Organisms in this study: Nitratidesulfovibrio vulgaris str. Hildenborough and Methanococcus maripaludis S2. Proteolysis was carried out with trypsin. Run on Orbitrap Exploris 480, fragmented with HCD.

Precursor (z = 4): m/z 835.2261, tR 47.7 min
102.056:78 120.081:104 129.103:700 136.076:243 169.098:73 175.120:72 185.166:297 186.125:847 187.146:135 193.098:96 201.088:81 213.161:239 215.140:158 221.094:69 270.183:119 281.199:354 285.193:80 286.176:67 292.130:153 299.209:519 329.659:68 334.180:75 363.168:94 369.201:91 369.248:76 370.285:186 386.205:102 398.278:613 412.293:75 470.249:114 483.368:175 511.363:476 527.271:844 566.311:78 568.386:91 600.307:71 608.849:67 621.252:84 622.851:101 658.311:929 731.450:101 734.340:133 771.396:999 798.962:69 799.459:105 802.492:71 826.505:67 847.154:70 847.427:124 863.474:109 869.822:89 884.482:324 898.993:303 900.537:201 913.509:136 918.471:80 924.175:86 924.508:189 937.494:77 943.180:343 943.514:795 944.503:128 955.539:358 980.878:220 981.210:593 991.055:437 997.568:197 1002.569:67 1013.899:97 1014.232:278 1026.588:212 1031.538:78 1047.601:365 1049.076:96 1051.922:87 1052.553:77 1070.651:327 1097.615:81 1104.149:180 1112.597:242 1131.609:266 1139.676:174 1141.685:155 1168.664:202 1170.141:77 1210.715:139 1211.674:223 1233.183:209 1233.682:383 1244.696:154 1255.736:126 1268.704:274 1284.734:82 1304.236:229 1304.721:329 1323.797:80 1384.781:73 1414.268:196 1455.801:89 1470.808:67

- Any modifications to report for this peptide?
  None to report.

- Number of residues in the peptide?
  31 residues.

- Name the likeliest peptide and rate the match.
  {"GKIVIGYAAEEILALAEKEKVDLIIMGTHGR": "almost certain"}

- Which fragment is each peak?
  102.056: immonium E | 136.076: immonium Y | 169.098: b2-NH3 | 175.120: y1 | 185.166: internal IV-CO | 186.125: b2 | 193.098: internal GY-CO | 201.088: internal AE | 213.161: internal IV | 221.094: internal GY | 270.183: internal VIG | 281.199: b3-H2O | 292.130: internal GYA | 299.209: b3 | 329.659: y6^2+ | 334.180: internal IGY | 363.168: internal GYAA | 369.201: y3 | 370.285: a4 | 386.205: y7^2+ | 398.278: b4 | 470.249: y4 | 483.368: a5 | 511.363: b5 | 527.271: y5 | 566.311: b11^2+ | 568.386: b6 | 622.851: b12^2+ | 658.311: y6 | 731.450: b7 | 771.396: y7 | 798.962: y14^2+ | 799.459: y14^2+ isotope | 802.492: b8 | 863.474: y15^2+ | 869.822: y24^3+ | 884.482: y8 | 898.993: y16^2+ | 924.175: y25^3+ | 924.508: y25^3+ isotope | 943.180: y26^3+ | 943.514: y26^3+ isotope | 955.539: y17^2+ | 980.878: y27^3+ | 981.210: y27^3+ isotope | 991.055: y18^2+ | 997.568: y9 | 1002.569: b10 | 1013.899: y28^3+ | 1014.232: y28^3+ isotope | 1047.601: y19^2+ | 1104.149: y20^2+ | 1112.597: y10 | 1131.609: b11 | 1168.664: y21^2+ | 1211.674: y11 | 1233.183: y22^2+ | 1233.682: y22^2+ isotope | 1244.696: b12 | 1268.704: y23^2+ | 1304.236: y24^2+ | 1414.268: y26^2+ | 1470.808: y27^2+
Probably co-isolated: TLAENAGLDAIEILVK/2 at m/z 835.48, with 215.140: b2 | 286.176: b3 | 600.307: b6 | 1070.651: y10 | 1141.685: y11 | 1255.736: y12 | 1384.781: y13